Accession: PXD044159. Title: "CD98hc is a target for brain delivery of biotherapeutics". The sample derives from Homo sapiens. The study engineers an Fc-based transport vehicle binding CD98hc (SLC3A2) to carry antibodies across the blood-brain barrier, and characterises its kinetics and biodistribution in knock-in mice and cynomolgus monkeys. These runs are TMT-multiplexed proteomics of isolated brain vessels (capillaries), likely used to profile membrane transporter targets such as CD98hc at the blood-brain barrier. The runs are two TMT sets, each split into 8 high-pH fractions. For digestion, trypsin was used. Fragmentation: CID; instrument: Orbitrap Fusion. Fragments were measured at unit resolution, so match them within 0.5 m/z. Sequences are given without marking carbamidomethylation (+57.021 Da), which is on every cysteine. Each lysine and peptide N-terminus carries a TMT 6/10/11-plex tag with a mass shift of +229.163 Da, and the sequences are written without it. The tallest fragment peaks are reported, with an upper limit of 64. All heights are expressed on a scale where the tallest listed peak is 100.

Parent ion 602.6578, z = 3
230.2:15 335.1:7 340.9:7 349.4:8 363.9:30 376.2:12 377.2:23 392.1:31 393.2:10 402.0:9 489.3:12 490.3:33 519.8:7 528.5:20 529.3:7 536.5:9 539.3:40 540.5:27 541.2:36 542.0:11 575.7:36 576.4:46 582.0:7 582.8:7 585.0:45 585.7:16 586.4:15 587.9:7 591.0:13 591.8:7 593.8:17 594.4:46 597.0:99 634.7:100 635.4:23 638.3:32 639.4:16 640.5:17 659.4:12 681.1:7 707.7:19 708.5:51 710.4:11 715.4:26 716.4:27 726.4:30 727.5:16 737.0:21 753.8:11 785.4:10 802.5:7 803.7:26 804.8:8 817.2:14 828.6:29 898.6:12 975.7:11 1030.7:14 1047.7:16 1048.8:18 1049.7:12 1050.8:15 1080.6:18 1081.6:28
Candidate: GLQPTPMTLVFGCR
Reliability: 0.99
Protein: Nitric oxide synthase 3 (NOS3, P29474)
Residues: 1036-1049
Observed mass: 1804.952 Da
Annotated peaks: 335.1 [y(2)+], 376.2 [y(6)++], 392.1 [y(3)+], 393.2 [y(3)+ 13C], 528.5 [b(8)++], 539.3 [y(4)+], 541.2 [y(9)++], 585.0 [b(9)++], 597.0 [parent-H2O+++], 634.7 [b(10)++], 638.3 [y(5)+], 639.4 [y(5)+ 13C], 726.4 [b(5)+], 727.5 [b(5)+ 13C], 1080.6 [y(9)+]